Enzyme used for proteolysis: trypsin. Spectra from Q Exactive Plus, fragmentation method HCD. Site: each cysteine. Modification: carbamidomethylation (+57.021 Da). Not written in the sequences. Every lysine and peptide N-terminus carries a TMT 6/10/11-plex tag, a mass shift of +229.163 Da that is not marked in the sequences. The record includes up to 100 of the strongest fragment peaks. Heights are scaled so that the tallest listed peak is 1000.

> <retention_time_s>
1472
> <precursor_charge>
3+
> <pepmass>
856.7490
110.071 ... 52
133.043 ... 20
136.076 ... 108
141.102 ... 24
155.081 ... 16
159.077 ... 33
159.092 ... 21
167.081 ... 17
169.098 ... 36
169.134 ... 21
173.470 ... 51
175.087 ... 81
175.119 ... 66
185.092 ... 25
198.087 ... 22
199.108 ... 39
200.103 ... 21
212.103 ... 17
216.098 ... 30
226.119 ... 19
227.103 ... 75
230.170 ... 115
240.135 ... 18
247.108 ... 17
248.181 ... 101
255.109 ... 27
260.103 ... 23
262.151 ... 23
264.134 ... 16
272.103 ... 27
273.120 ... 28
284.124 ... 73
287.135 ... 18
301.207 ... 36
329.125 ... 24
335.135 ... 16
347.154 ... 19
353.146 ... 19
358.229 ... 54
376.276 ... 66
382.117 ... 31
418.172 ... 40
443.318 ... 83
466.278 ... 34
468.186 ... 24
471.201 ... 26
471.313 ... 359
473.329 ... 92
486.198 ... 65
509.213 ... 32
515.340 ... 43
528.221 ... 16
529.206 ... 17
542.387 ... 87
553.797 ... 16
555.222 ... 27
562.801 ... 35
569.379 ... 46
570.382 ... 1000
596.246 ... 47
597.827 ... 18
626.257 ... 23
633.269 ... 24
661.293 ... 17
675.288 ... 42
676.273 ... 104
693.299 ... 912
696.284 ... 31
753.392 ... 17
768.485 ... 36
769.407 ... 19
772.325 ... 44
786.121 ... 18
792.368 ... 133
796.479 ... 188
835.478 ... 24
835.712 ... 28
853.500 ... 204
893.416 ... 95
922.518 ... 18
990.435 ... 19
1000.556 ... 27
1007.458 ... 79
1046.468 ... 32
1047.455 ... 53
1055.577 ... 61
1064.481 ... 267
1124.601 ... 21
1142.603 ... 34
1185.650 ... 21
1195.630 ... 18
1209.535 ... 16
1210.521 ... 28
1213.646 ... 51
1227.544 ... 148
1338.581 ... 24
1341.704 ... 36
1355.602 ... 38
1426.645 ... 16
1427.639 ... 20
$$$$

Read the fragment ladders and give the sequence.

The neutral mass is 2567.225 Da for the 3+ precursor at m/z 856.7490.

y series, read from the C-terminus, beginning at water plus a proton (19.018):
y1 175.119: +156.101 = R
y2 262.151: +87.032 = S
y4 509.213: +247.062 = a gap (could be C(+57.02) + S, in either order)
y5 596.246: +87.033 = S
y6 693.299: +97.053 = P
y7 792.368: +99.069 = V
y8 893.416: +101.048 = T
y9 1007.458: +114.042 = N
y10 1064.481: +57.023 = G
y11 1227.544: +163.063 = Y
y12 1355.602: +128.058 = Q
y13 1426.645: +71.043 = A
The gap from the last y ion to the whole peptide (MH+) is 1141.59, which corresponds to a stretch of undetermined residues

The b-ion series, read from the N-terminus, with a start of 1.007 (one proton):
b1 301.207: +300.200 = A with the terminal +229.16
b2 358.229: +57.022 = G
b3 471.313: +113.084 = L/I
b4 570.382: +99.069 = V
b6 796.479: +226.097 = a gap (could be E + P, in either order)
b7 853.500: +57.021 = G
b 1055.577: +202.077 = a gap (could be A + M, or D + S, or T + T, in either order)
b 1142.603: +87.026 = S
b 1213.646: +71.043 = A
b 1341.704: +128.058 = Q

Sequence with mass gaps: AGLV[gap 226.097]G[gap 202.077]SAQYGNTVPS[gap 247.062]SR. Leu and Ile weigh the same, so both are written L.

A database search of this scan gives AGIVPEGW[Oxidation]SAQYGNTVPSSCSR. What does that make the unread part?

The gap of 226.097 is PE, calculated 226.095.
The gap of 202.077 is W[Oxidation], calculated 202.074.
The gap of 247.062 is SC[Carbamidomethyl], calculated 247.063.
Total: 2567.228 Da calculated, 2567.225 Da from the precursor.

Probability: 90%
Fragment matches: {"133.043": "imm. C(cam)", "136.076": "imm. Y", "159.077": "int(SA)", "159.092": "imm. W", "167.081": "int(PS-H2O)", "175.119": "y1", "185.092": "int(PS)", "198.087": "int(NT-H2O)", "199.108": "int(PE-CO)", "200.103": "int(AQ)", "216.098": "int(NT)", "227.103": "int(PE)", "230.170": "whole tag", "255.109": "y4 2+", "260.103": "int(GW[Oxidation])", "262.151": "y2", "273.120": "int(GNT)", "284.124": "int(PEG)", "287.135": "int(SAQ)", "301.207": "b1", "335.135": "int(YGN)", "347.154": "y6 2+", "358.229": "b2", "418.172": "int(GW[Oxidation]SA)", "443.318": "a3", "471.313": "b3", "486.198": "int(PEGW[Oxidation])", "509.213": "y4", "542.387": "a4", "570.382": "b4", "596.246": "y5", "675.288": "y6-H2O", "676.273": "y6-NH3", "693.299": "y6", "768.485": "a6", "792.368": "y7", "796.479": "b6", "853.500": "b7", "893.416": "y8", "990.435": "y9-NH3", "1007.458": "y9", "1046.468": "y10-H2O", "1047.455": "y10-NH3", "1055.577": "b8", "1064.481": "y10", "1124.601": "b9-H2O", "1142.603": "b9", "1185.650": "a10", "1195.630": "b10-H2O", "1209.535": "y11-H2O", "1210.521": "y11-NH3", "1213.646": "b10", "1227.544": "y11", "1338.581": "y12-NH3", "1341.704": "b11", "1355.602": "y12", "1426.645": "y13", "1427.639": "y13 iso1"}